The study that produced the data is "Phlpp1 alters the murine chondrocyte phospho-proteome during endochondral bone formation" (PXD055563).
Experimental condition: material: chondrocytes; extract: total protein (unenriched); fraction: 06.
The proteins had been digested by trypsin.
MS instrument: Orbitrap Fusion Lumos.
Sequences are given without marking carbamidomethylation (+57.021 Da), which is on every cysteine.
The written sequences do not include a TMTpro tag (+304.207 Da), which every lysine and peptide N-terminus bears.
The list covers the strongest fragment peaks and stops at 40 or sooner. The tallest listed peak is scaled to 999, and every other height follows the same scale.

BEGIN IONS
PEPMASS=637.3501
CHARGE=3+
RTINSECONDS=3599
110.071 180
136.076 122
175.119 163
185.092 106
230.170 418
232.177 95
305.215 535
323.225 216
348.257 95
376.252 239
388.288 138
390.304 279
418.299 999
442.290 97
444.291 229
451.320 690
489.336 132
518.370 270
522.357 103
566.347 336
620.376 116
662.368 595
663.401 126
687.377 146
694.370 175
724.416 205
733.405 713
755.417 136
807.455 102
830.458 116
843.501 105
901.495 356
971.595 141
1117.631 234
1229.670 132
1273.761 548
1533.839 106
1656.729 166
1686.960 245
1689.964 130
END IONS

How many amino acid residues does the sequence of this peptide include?
13 amino acid residues.

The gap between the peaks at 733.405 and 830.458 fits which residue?
Peak-to-peak difference 97.053; matches proline (P), residue mass 97.053.

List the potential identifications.
1) IEDAPAPSTSADK (prob. 99%)

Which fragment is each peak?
[(185.09, "internal PS"), (305.22, "whole tag"), (390.30, "a1"), (418.30, "b1"), (451.32, "y1"), (566.35, "y2"), (662.37, "b3"), (724.42, "y4"), (733.41, "b4"), (807.46, "y5-H2O"), (830.46, "b5"), (901.50, "b6")]